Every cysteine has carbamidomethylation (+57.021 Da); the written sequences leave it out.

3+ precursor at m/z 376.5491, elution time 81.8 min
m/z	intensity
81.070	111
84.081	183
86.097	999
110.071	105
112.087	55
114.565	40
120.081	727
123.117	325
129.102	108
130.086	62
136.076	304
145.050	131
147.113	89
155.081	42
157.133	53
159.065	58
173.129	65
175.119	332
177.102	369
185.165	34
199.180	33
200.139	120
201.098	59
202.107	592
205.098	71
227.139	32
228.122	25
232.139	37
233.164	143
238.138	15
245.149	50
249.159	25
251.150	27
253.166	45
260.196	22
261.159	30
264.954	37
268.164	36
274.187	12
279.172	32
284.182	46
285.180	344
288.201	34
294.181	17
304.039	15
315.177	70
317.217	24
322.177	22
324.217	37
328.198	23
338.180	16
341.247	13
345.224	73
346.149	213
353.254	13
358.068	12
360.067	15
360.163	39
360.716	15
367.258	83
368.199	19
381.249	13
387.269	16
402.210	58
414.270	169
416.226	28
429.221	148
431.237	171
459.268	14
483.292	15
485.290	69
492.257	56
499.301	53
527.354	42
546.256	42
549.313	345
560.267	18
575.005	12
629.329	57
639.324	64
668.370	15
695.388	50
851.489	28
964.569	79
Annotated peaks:
Imm-L/I: 86.097
Imm-R-NH3: 112.087
Imm-F: 120.081
Imm-Y: 136.076
y1: 175.119
a2: 249.159
y2: 288.201
b5-H2O²⁺: 338.180
b3-NH3: 416.226
y5: 695.388
y6: 851.489
y7: 964.569
Ranked matches: {"YLRPYFLR": "95%"}
Modified residues: none; Elemental formula: C56H82N14O11; Monoisotopic mass: 1126.6287 Da; Mass error: -2.9 ppm; Matched intensity: 32%; Bonds covered: 5 of 7; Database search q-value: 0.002; Species: Schistosoma mansoni; Observed mass: 1126.625 Da; Order taken from the database: P4-F6

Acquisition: Sample from Schistosoma mansoni. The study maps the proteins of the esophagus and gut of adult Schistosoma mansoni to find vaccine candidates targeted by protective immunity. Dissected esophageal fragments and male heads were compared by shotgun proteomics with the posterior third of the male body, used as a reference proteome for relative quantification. Sample details: material: male posterior third (back end); time: adult, 45 days after mouse infection; sex: male. Protease for the digest: trypsin.